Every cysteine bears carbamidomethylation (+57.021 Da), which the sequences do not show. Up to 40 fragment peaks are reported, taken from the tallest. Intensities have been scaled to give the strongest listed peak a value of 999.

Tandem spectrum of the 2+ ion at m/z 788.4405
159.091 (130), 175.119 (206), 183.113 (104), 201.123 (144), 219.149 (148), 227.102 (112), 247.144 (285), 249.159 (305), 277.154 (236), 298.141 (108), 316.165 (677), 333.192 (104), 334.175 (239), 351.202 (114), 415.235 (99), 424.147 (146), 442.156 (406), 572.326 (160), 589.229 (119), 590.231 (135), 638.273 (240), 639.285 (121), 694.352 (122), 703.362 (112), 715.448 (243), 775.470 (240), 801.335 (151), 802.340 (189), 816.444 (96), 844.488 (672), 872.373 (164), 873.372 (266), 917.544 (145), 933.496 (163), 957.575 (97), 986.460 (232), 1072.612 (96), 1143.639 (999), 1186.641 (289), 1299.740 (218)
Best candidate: IYLDNIEASVAVLR
Posterior probability: 90%
Molecular formula: C71H118N18O22
Calculated mass: 1574.8668 Da
Precursor mass error: -0.2 ppm
Matched intensity: 23%
Cleavages seen: 6 of 13
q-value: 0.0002
Residues whose order the peaks leave open: I1-Y2, D4-N5, A8-L13
Matched peaks:
844.488  y8
249.159  a2
1186.641  y11
715.448  y7
277.154  b2
175.119  y1
957.575  y9

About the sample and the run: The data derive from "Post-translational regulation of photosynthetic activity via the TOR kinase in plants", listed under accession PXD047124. Sample origin: Nicotiana benthamiana. Sample conditions: material: leaf; treatment: biotin labelling; time: 30 min; extract: streptavidin enrichment of biotinylated proteins. The peptides come from proteins digested with trypsin. Precursors were fragmented using HCD; instrument: Q Exactive.